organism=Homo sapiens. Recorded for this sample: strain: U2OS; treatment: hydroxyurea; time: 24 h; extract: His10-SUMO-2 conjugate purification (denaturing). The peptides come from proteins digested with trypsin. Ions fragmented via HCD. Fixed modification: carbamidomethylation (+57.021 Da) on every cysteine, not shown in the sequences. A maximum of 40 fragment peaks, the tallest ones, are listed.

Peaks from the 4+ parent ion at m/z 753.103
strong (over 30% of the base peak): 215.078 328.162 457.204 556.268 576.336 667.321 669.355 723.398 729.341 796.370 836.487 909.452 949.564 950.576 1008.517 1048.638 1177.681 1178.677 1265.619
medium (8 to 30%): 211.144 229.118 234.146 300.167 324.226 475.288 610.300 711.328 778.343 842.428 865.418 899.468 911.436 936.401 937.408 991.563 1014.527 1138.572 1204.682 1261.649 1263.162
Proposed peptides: {"LDLN(deam)GNTLGEEGCEQLQEVLEGFNMAK": 0.75, "LDLNGN(deam)TLGEEGCEQLQEVLEGFNMAK": 0.15}
Same sequence; the site is what is uncertain.
From protein: Ran GTPase-activating protein 1 (RANGAP1, P46060)
Residues: 326-352
Organism: Homo sapiens
Identified fragments, assuming the first: b2 229.118; y5 610.300; y6 667.321; b7-H2O 711.328; b7 729.341; y7-H2O 778.343; y7 796.370; b8 842.428; y8 909.452; y9 1008.517; y11 1265.619